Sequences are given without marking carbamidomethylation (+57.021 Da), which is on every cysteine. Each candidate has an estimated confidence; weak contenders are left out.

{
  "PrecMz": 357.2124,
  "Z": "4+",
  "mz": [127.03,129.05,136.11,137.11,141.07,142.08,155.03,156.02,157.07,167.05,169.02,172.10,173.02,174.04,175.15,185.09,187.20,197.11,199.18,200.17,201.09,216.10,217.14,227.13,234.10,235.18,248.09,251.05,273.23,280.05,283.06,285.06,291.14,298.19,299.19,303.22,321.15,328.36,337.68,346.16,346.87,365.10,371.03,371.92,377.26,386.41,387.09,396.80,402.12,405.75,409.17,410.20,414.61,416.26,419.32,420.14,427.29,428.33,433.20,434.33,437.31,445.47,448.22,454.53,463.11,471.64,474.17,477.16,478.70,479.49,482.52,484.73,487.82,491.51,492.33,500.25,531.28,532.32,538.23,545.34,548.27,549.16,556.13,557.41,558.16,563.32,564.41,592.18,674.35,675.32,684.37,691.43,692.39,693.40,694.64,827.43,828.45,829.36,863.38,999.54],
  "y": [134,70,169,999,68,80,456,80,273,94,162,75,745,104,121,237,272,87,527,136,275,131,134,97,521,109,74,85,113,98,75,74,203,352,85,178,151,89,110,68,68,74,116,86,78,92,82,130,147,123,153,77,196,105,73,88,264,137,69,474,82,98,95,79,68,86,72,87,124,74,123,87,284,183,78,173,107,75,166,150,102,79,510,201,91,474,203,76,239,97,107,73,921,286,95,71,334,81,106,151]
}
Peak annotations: 155.03 -> y1 +K[Label:13C(6)15N(2)] | 321.15 -> y2 +R[Label:13C(6)15N(4)] | 434.33 -> y3 +L | 563.32 -> y4 +E | 692.39 -> y5 +E | 346.87 -> y5^2+ | 828.45 -> y6 +K[Label:13C(6)15N(2)] | 999.54 -> y8 +GN | 500.25 -> y8^2+ | 227.13 -> b2 +LI | 298.19 -> b3 +A | 427.29 -> b4 +E | 863.38 -> b8 | 137.11 -> y1-H2O | 303.22 -> y2-H2O | 416.26 -> y3-H2O | 545.34 -> y4-H2O | 674.35 -> y5-H2O | 199.18 -> a2 | 564.41 -> y4 iso1 | 693.40 -> y5 iso1 | 829.36 -> y6 iso1
Suggested sequence: LIAEGNK[Label:13C(6)15N(2)]EELR[Label:13C(6)15N(4)]K[Label:13C(6)15N(2)] - high
Calculated monoisotopic mass: 1424.8197 Da
Cleavages seen: 9 of 11
Protein: Phosphopentomutase (PGM2, Q96G03)
Observed mass: 1424.820 Da
Order not shown by the fragments: G5-N6

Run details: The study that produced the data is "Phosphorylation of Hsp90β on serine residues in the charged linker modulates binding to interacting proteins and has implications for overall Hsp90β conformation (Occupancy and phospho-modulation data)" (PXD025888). The origin of the sample is Homo sapiens. Run on Orbitrap Fusion. Fragments were measured at unit resolution, so match them within 0.5 m/z.